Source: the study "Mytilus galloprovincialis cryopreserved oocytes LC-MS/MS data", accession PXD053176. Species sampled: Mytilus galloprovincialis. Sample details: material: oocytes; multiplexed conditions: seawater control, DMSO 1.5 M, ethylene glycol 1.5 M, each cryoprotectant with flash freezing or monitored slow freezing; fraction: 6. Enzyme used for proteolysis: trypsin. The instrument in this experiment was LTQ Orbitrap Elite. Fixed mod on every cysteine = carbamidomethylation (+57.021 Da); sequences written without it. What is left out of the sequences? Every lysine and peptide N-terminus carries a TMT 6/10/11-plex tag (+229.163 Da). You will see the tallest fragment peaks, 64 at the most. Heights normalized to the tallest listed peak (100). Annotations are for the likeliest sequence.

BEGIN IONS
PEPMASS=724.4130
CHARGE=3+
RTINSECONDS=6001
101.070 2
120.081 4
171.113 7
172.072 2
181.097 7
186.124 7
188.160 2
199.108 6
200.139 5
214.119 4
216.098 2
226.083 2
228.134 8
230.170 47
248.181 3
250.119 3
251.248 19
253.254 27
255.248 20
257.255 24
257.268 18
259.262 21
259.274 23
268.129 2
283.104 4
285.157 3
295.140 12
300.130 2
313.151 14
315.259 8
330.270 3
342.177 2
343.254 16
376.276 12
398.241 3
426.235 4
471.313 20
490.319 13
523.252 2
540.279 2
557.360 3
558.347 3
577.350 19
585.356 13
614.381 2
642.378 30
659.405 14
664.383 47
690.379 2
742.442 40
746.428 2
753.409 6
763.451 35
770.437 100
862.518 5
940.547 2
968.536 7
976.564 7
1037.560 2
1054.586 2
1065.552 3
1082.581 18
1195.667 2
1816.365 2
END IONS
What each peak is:
y1	376.276
y2	490.319
y3	577.350
y4	664.383
y5	763.451
y6	862.518
y7	976.564
b1	343.254
b2	471.313
b3	585.356
b4	642.378
b5	770.437
b7	968.536
b8	1082.581
b9	1195.667
y5-17	746.428
b5-17	753.409
b8-17	1065.552
a1	315.259
a3	557.360
a4	614.381
a5	742.442
a7	940.547
a8	1054.586
int PT-28	171.113
int NG	172.072
int PT-18	181.097
int NV-28	186.124
int PT	199.108
int NI-28	200.139
int NV	214.119
int TN	216.098
int NI	228.134
int PTN-18	295.140
int QNG	300.130
int PTN	313.151
int NIN	342.177
int PTNI	426.235
int PTNIN	540.279
Imm-Q	101.070
tag ion	230.170
ID: IQNGQPTNINVVSSNK, 99%
Modifications: only the fixed ones; Elemental formula: C87[13C]8H161N25[15N]2O30; Precursor error: +2.8 ppm; Bond coverage: 14 of 15; Source protein: Hemicentin (MGAL_10B047027, A0A8B6FU41); Organism: Mytilus galloprovincialis; Stretches of unproven order: P6-T7